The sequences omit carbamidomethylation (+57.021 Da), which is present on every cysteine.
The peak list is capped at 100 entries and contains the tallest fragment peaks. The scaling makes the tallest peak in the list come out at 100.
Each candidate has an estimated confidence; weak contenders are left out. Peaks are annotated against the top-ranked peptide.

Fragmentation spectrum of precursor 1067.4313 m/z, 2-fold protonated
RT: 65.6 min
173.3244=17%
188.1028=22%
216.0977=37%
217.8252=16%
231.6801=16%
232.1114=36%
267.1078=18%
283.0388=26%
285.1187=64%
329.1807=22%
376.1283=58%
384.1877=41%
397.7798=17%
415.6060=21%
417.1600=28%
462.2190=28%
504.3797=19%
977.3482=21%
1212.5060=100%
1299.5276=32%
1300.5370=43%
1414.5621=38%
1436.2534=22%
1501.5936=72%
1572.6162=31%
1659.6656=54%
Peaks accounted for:
ion	m/z
y4	462.2190
y10	1212.5060
y11	1299.5276
y12	1414.5621
y13	1501.5936
y14	1572.6162
y15	1659.6656
b2	216.0977
b3	376.1283
y3-H2O	329.1807
a2	188.1028
y11 iso1	1300.5370
Putative peptide: NTCVSASDSPFCCSVDEAK (0.99)
Mods: only the fixed ones | Monoisotopic mass: 2132.8449 Da | Precursor error: +1.5 ppm | Explained intensity: 60% | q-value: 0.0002 | Protein match: inorganic diphosphatase (PPA1, A0A671XX14) | Residues whose order the peaks leave open: N1-T2, P10-V15, D16-K19

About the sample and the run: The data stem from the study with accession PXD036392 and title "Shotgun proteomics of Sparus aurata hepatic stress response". Species sampled: Sparus aurata. Sample details: material: liver; trial: hypoxia; time: 48 h. Protease for the digest: trypsin. Instrument used: Q Exactive.